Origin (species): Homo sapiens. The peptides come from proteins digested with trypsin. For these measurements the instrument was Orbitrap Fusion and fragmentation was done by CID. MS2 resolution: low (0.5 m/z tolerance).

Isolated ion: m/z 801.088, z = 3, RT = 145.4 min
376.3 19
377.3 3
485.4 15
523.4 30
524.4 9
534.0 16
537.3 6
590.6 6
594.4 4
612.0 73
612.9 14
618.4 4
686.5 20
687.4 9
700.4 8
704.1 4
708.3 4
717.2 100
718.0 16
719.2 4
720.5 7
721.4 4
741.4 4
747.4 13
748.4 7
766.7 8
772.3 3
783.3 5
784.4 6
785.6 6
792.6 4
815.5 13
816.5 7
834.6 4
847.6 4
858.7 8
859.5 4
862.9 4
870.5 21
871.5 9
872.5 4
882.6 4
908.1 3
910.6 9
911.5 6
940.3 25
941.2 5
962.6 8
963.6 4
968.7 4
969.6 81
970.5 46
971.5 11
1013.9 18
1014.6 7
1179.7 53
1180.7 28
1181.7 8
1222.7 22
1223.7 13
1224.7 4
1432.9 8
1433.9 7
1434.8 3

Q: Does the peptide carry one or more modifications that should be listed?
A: Yes, a TMT 6/10/11-plex tag on the N-terminus and a TMT 6/10/11-plex tag on K15.

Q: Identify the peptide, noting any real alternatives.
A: [TMT6plex]-SNYFEVPLPYFEYFK[TMT6plex] (confidence 0.99)

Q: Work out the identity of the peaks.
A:
376.3: y1 +K[TMT6plex]
523.4: y2 +F
686.5: y3 +Y
815.5: y4 +E
962.6: y5 +F
1222.7: y7 +PY
612.0: y7^2+
1432.9: y9 +PL
717.2: y9^2+
766.7: y10^2+ +V
594.4: b3 +[TMT6plex]-SNY
741.4: b4 +F
870.5: b5 +E
969.6: b6 +V
485.4: b6^2+
534.0: b7^2+ +P
1179.7: b8 +L
590.6: b8^2+
720.5: b10^2+ +PY
858.7: b12^2+ +FE
940.3: b13^2+ +Y
1013.9: b14^2+ +F
377.3: y1 13C
524.4: y2 13C
687.4: y3 13C
816.5: y4 13C
871.5: b5 13C
963.6: y5 13C
970.5: b6 13C
1180.7: b8 13C
1223.7: y7 13C
1433.9: y9 13C

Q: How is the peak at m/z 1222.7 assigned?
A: That's y7 at m/z 1222.7, in other words the last 7 residues (PYFEYFK), charge 1+.

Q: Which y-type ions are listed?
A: y1, y2, y3, y4, y5, y7, y9 and y10.

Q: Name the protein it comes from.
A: E3 ubiquitin-protein ligase DTX3L (DTX3L, Q8TDB6), residues 233 to 247.

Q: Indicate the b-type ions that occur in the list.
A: b3, b4, b5, b6, b7, b8, b10, b12, b13 and b14.